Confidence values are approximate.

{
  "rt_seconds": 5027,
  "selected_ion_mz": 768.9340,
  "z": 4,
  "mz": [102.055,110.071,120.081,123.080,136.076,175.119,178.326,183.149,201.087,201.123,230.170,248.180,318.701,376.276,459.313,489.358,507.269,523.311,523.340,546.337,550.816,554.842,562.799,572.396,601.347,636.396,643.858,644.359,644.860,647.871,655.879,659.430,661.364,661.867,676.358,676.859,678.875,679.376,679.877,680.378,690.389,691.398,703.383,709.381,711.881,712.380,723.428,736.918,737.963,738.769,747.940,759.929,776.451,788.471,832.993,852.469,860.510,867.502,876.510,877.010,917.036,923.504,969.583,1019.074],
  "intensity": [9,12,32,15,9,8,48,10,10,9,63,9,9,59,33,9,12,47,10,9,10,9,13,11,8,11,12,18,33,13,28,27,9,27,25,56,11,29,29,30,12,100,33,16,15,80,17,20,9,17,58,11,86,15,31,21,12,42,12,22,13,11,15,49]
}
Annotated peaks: 376.276: y1 +K[TMT6plex], 523.311: y2 +M[Oxidation], 636.396: y3 +I, 318.701: y3++, 723.428: y4 +S, 852.469: y5 +E, 923.504: y6 +A, 661.364: y10++, 554.842: b6++, 655.879: b7++ +W[Oxidation], 691.398: b8++ +A, 747.940: b9++ +I, 776.451: b10++ +G, 832.993: b11++ +L, 876.510: b12++ +S, 1019.074: b15++ +VAD, 459.313: y2-CH4SO, 572.396: y3-CH4SO, 659.430: y4-CH4SO, 788.471: y5-CH4SO, 867.502: b12-H2O++, 917.036: b13-H2O++, 201.087: int AE, 201.123: int LS, 102.055: immonium E, 136.076: immonium Y, 230.170: cleaved tag, 877.010: b12++ M+1
Call: [TMT6plex]-LK[TMT6plex]GYTSW[Oxidation]AIGLSVADLAESIM[Oxidation]K[TMT6plex] [75%] or other [25%]
Neutral mass: 3071.707 Da

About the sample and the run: Sample source (organism): Mus musculus. Sample details: strain: C57BL/6J; material: quadriceps muscle; extract: TiO2 phosphopeptide enrichment (acetyl-lysine flow-through); sex: male; mixed groups: young, aged, aged + Corylin, pooled reference. Proteins were proteolysed with trypsin. Instrument for these spectra: Orbitrap Fusion Lumos.